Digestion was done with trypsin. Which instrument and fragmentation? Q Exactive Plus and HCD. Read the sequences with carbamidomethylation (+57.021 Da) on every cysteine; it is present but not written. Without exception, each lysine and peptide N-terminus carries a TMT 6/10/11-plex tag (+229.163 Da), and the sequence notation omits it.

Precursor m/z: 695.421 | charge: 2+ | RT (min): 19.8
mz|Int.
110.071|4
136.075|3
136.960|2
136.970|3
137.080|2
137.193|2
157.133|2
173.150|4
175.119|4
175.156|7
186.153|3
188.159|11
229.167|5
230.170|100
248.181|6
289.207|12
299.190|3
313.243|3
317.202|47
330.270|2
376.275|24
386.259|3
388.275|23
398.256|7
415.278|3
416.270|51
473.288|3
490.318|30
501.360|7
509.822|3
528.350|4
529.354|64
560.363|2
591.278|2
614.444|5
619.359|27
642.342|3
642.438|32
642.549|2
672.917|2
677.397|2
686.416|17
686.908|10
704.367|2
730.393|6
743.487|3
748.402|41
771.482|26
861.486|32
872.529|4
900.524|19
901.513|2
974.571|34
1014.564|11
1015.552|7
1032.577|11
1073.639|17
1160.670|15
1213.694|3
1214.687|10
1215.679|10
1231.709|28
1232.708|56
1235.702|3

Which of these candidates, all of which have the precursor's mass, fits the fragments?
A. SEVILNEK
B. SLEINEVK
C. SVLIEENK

C: SVLIEENK.

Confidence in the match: confident
Marked peaks: intact tag at 230.17; b3 at 529.35; b2 at 416.27; b1 at 317.20; y4 at 748.40; y6 at 974.57; y5 at 861.49; b4 at 642.44; y2 at 490.32; y3 at 619.36; b5 at 771.48; y1 at 376.28; a2 at 388.28; b6 at 900.52; y7 at 1073.64; precursor-18^2 at 686.42; a1 at 289.21; b7 at 1014.56; precursor-17^2 at 686.91; b2-18 at 398.26; a3 at 501.36; y4-18 at 730.39; a4 at 614.44; a6 at 872.53; y2-17 at 473.29; a5 at 743.49